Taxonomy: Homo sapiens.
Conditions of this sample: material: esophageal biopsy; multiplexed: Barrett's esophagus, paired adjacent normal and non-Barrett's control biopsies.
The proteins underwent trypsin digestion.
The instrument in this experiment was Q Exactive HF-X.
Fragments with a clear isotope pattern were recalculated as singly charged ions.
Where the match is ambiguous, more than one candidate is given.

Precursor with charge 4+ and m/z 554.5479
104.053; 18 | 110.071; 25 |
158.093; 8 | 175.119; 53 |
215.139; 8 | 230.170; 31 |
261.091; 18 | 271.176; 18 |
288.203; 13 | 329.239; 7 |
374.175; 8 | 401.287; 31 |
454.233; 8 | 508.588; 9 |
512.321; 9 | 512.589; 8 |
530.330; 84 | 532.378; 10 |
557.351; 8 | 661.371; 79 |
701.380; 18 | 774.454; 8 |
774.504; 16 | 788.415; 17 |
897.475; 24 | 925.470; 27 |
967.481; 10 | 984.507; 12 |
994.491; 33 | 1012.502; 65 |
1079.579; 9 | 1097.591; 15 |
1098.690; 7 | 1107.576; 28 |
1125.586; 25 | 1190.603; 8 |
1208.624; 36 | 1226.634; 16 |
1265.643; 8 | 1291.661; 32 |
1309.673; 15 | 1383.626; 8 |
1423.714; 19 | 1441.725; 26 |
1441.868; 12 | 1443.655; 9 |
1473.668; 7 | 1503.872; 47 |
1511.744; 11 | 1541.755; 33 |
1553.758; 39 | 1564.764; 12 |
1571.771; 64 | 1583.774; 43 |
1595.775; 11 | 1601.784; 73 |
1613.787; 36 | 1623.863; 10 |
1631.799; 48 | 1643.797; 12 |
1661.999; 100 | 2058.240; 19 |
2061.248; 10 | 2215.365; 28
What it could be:
  NNK[TMT6plex]DSHSLTTNIMEILR (confidence 0.99)
Molecular formula: C90[13C]4H160N27[15N]O31S
Monoisotopic mass: 2214.1630 Da
Mass error: -0.2 ppm
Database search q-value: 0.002
Protein: Fibrinogen alpha chain (FGA, P02671)
Organism: Homo sapiens
Observed mass: 2214.162 Da
Residues the ladder does not order: N1-D4, T10-N11
Peaks accounted for:
mz,ion
104.053,M immonium
110.071,H immonium
158.093,y1-NH3
175.119,y1
215.139,int LT
230.170,tag ion
261.091,int ME
271.176,y2-NH3
288.203,y2
374.175,int IME
401.287,y3
454.233,b6-H2O²⁺
512.321,y4-H2O
530.330,y4
661.371,y5
701.380,b4
774.454,y6
788.415,b5
897.475,a6
925.470,b6
984.507,a7
994.491,b7-H2O
1012.502,b7
1097.591,a8
1107.576,b8-H2O
1125.586,b8
1208.624,b9-H2O
1226.634,b9
1309.673,b10-H2O
1423.714,b11-H2O
1441.725,b11